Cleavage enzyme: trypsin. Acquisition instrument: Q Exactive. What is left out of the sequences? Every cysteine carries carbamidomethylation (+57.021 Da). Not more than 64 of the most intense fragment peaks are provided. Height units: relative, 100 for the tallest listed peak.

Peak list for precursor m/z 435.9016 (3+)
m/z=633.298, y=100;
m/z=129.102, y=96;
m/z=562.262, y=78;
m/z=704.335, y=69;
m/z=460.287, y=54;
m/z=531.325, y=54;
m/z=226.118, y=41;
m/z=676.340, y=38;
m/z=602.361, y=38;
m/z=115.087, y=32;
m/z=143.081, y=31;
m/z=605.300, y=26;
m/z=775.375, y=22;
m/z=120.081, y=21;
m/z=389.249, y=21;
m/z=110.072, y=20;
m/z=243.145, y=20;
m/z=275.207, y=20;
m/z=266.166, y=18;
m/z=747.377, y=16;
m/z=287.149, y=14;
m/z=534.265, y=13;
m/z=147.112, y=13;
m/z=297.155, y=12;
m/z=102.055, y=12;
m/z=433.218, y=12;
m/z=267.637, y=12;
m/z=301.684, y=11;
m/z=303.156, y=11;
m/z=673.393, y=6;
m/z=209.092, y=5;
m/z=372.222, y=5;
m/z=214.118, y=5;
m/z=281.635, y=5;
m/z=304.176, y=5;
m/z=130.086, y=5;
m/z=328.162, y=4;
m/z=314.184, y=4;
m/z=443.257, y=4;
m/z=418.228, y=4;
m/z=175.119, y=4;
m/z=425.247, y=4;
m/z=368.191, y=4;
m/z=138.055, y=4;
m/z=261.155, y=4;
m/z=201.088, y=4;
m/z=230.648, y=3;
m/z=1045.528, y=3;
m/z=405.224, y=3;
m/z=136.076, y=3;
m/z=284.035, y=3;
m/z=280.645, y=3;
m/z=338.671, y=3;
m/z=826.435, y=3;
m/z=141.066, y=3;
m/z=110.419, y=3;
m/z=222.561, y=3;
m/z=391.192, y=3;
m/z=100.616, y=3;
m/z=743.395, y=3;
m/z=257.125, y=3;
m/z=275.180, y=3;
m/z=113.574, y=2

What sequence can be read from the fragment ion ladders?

At charge 3+, a precursor m/z of 435.9016 gives a neutral mass of 1304.683 Da.

y series, reading in from the C-terminus, initial value water plus a proton (19.018):
y1 147.112: +128.094 = K
y2 275.207: +128.095 = K
y3 389.249: +114.042 = N
y4 460.287: +71.038 = A
y5 531.325: +71.038 = A
y6 602.361: +71.036 = A
y7 673.393: +71.032 = A
Delta mass, final y ion to intact peptide (MH+): 632.30 = a gap (residues unknown)

Reading the b ions from the N-terminus, with a proton (1.007) as the start:
b2 304.176: +303.169 = a mass that would fit F + R
b3 433.218: +129.042 = E
b4 562.262: +129.044 = E
b5 633.298: +71.036 = A
b6 704.335: +71.037 = A
b7 775.375: +71.040 = A

The steps fix (303.169 Da)EEAAAAANKK, where a mass stands for residues that they leave open.

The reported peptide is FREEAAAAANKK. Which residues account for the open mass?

Gap 303.169 -> FR (303.170)
Calculated mass 1304.684 Da; observed 1304.683 Da.

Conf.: almost certain, 99%
Annotation: 147.112: y1+, 275.207: y2+, 389.249: y3+, 460.287: y4+, 230.648: y4++, 531.325: y5+, 266.166: y5++, 602.361: y6+, 301.684: y6++, 673.393: y7+, 304.176: b2+, 433.218: b3+, 562.262: b4+, 281.635: b4++, 633.298: b5+, 704.335: b6+, 775.375: b7+, 129.102: y1-H2O+, 130.086: y1-NH3+, 372.222: y3-NH3+, 443.257: y4-NH3+, 287.149: b2-NH3+, 405.224: a3+, 534.265: a4+, 605.300: a5+, 676.340: a6+, 747.377: a7+, 115.087: internal AA-CO, 143.081: internal AA, 201.088: internal EA, 214.118: internal AAA, 243.145: internal NK, 257.125: internal AAN, 314.184: internal ANK, 328.162: internal AAAN, 102.055: E immonium, 120.081: F immonium